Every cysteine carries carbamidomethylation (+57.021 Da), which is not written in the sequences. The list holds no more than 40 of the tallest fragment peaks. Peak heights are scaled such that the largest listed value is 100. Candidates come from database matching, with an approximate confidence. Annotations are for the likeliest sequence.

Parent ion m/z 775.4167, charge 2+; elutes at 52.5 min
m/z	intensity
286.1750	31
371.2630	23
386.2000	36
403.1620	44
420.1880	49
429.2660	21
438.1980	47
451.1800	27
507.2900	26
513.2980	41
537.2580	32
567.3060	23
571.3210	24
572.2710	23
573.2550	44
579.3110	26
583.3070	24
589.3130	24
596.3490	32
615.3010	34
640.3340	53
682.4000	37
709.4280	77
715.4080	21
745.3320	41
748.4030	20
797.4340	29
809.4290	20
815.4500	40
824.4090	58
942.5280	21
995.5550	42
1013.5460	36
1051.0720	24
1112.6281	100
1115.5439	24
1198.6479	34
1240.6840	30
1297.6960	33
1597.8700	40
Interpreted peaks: {"y_4": 438.20, "y_5 +V": 537.26, "b_3 +TLA": 286.18, "b_5 +IN": 513.30, "b_9": 942.53, "b_10 +A": 1013.55, "b_11 +V": 1112.63, "b_12 +Q": 1240.68, "b_13 +G": 1297.70, "y_4-18": 420.19, "b_6-18": 596.35, "b_7-18": 709.43, "b_8-17": 797.43, "b_10-18": 995.56, "int(SQAV)": 386.20}
Plausible peptides: {"TLAINTLSQAVQGSF": 0.99}
Modified residues: none | Formula: C68H112N18O23 | Calculated mass: 1548.8148 Da | Explained intensity: 45% | Peptide ends: one end was not made by the enzyme | Order not shown by the fragments: T1-A3, I4-N5, T6-Q9, S14-F15

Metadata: The sample derives from Flavobacterium johnsoniae. The digestion used trypsin. For these measurements the instrument was timsTOF Pro.